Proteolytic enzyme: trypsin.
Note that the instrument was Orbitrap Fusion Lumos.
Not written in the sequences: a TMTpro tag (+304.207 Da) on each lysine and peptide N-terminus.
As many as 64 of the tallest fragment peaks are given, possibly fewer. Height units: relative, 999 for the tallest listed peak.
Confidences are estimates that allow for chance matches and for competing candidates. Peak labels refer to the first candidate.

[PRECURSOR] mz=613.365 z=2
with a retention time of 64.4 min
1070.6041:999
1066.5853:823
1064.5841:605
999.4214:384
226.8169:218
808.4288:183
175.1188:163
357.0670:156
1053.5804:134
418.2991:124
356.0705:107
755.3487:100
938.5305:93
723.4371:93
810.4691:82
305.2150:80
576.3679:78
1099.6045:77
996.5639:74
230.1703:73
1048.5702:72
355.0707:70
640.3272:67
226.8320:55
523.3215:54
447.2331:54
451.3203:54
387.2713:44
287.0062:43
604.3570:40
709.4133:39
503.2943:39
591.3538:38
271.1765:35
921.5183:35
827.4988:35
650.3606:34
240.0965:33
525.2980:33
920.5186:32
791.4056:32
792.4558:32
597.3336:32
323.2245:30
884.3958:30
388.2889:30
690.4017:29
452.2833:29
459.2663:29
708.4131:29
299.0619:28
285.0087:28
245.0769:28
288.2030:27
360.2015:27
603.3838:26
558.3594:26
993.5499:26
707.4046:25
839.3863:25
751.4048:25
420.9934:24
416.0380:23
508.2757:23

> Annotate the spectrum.
808.4288 y7, 175.1188 y1, 418.2991 b1, 938.5305 b6, 723.4371 b4, 810.4691 b5, 305.2150 whole tag, 576.3679 b3, 604.3570 p-H2O^2, 503.2943 y4, 271.1765 y2-NH3, 921.5183 b6-H2O 13C, 650.3606 y5, 920.5186 b6-H2O, 791.4056 y7-NH3, 792.4558 b5-H2O, 288.2030 y2, 558.3594 b3-H2O, 751.4048 y6

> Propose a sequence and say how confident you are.
LGTFSQIR
Probability correct: 99%

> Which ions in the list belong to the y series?
y1, y2, y4, y5, y6 and y7.